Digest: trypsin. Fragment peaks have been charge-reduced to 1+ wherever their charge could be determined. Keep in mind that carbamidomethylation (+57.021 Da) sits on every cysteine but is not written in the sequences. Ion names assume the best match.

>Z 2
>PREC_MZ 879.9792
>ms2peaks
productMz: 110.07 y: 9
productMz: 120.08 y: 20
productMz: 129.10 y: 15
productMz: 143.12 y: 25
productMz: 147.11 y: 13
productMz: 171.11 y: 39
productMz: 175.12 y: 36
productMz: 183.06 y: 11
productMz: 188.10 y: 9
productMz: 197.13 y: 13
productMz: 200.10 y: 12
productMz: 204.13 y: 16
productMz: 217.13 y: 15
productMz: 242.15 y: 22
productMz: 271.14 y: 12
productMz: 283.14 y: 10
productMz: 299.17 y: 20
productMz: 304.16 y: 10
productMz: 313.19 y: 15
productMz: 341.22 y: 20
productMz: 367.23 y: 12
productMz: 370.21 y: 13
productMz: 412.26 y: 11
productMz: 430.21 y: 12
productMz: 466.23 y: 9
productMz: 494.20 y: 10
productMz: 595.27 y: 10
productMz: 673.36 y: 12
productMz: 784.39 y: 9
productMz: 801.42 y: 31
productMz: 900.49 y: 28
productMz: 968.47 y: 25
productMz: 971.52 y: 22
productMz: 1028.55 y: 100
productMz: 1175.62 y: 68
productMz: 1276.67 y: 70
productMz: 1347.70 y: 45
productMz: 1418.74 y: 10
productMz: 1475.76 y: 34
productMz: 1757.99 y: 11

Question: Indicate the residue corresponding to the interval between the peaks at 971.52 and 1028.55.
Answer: With a residue mass of 57.02, glycine (G) matches the gap of 57.03.

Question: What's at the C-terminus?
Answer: The residue is arginine (R).

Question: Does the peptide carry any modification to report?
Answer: No, none to report.

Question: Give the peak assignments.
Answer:
m/z 175.12: y1 +R
m/z 304.16: y2 +E
m/z 673.36: y5 +QQL
m/z 801.42: y6 +Q
m/z 900.49: y7 +V
m/z 971.52: y8 +A
m/z 1028.55: y9 +G
m/z 1175.62: y10 +F
m/z 1276.67: y11 +T
m/z 1347.70: y12 +A
m/z 1418.74: y13 +A
m/z 1475.76: y14 +G
m/z 171.11: b2 +AV
m/z 341.22: b4 +IG
m/z 412.26: b5 +A
m/z 784.39: y6-NH3
m/z 143.12: a2
m/z 200.10: int(GAA)
m/z 242.15: int(QL)
m/z 299.17: int(AVQ)
m/z 313.19: int(IGAA)
m/z 370.21: int(QQL)
m/z 120.08: F immonium

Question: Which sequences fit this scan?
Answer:
* AVIGAATFGAVQQQLER	99%

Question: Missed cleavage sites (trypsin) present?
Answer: There are none.

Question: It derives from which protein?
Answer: RNA-binding protein 42 (LOC118264979, A0A9R0F4K8, Spodoptera frugiperda), residues 49 to 65; the same sequence is also encoded elsewhere (other genes: 1).

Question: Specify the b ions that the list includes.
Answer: b2, b4 and b5.